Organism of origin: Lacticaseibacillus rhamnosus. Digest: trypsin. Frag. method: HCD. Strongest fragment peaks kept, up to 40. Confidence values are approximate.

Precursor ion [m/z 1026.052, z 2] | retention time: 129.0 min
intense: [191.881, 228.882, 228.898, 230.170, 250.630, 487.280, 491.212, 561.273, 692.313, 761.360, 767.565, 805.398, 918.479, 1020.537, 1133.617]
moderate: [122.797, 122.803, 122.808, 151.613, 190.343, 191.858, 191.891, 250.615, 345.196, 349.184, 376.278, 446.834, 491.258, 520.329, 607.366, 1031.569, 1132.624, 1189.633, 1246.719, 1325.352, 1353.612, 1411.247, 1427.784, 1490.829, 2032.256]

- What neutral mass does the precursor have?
  2050.089 Da, which is the difference m/z − 1.00728 multiplied by 2.

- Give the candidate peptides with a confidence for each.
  {"[TMT6plex]-DTDMLLITGPNMSGK[TMT6plex]": 0.99}

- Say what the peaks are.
  y1 at 376.278, y3 at 520.329, y8 at 1020.537, y9 at 1133.617, y10 at 1246.719, y12 at 1490.829, b1 at 345.196, b3 at 561.273, b4 at 692.313, b5 at 805.398, b6 at 918.479, b7 at 1031.569, b8 at 1132.624, b9 at 1189.633, cleaved tag at 230.170

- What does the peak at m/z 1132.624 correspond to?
  Ion b8 is the peak at m/z 1132.624: the first 8 residues (DTDMLLIT), charge 1+.

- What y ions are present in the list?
  y1, y3, y8, y9, y10 and y12.

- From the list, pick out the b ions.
  b1, b3, b4, b5, b6, b7, b8 and b9.